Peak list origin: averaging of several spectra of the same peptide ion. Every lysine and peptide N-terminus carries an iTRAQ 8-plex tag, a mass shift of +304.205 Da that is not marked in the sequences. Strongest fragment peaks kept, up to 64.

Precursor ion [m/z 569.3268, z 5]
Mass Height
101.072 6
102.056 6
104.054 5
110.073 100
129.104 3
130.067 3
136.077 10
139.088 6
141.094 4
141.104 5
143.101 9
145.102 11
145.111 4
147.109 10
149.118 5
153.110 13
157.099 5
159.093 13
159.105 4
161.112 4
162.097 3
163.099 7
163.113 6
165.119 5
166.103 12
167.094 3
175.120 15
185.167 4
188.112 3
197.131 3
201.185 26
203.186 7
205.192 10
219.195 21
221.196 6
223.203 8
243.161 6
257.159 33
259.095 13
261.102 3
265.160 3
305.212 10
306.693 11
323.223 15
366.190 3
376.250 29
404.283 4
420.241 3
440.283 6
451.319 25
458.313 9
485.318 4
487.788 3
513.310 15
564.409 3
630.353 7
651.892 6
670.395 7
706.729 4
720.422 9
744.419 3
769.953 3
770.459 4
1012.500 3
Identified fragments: y1 +R 175.120; y4 +AVL 458.313; y6 +PD 670.395; y9(2+) +AEK 651.892; y10(2+) +H 720.422; y11(2+) +V 769.953; y17(3+) 706.729; y18(3+) +I 744.419; b1 +A 376.250; b2 +H 513.310; b2(2+) 257.159; b3(2+) +V 306.693; a2 485.318; int HAEK 770.459; imm E 102.056; imm H 110.073; imm W 159.093; tag ion 305.212
Call: AHVIAGAGHWVHAEKPDAVLR [0.99]
Elemental formula: C115[13C]14H204N38[15N]2O32 | Bond coverage: 10 of 20

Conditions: The material is from Escherichia coli. The method of fragmentation was HCD.